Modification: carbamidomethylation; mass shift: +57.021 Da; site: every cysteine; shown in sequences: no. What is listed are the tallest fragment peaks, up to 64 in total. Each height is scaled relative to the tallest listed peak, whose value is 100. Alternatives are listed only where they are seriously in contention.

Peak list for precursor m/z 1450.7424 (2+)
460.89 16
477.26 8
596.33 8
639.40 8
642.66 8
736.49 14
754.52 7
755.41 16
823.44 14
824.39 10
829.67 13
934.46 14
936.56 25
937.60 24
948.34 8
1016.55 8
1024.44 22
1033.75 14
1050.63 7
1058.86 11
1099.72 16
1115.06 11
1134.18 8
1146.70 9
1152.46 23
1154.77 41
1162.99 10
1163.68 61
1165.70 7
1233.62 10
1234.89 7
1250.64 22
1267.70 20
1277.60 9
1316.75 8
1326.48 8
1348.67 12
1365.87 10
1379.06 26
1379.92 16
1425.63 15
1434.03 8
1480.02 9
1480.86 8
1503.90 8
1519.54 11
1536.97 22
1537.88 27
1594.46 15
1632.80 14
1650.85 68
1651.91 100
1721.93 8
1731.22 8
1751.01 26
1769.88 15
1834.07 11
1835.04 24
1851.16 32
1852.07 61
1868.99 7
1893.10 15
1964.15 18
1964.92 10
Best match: ANYQVPYTITVNGTSQNILSNLTFNK
ID confidence: 0.99
PTMs: none | Theoretical neutral mass: 2899.4716 Da | Cleavages seen: 13 of 25 | Source protein: 65 kDa membrane protein (NWMN_1872, A6QIG2) | Location: 158-183 | Taxon: Staphylococcus aureus | Order not shown by the fragments: A1-Q4, V5-P6, Y7-T8, T10-V11, S15-Q16, N21-K26
Marked peaks: y6 736.49, y7 823.44, y8 936.56, y10 1163.68, y12 1379.06, y13 1480.02, y14 1536.97, y15 1650.85, y17 1851.16, y18 1964.15, y20²⁺ 1115.06, b4 477.26, b9 1050.63, b11 1250.64, b17 1852.07, y10-NH3 1146.70, b11-NH3 1233.62, b17-NH3 1835.04, b17-H2O or y17-NH3 1834.07, y12+i 1379.92, y13+i 1480.86

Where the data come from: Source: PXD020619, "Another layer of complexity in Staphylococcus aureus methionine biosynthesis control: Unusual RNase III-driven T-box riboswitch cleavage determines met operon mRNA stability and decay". Source organism: Staphylococcus aureus subsp. aureus str. Newman. Recorded for this sample: strain: Newman; material: cells; medium: chemically defined medium without methionine; treatment: methionine addition after methionine deprivation; dose: 10 mM methionine. Digestion: trypsin. Fragments were measured at unit resolution, so match them within 0.5 m/z.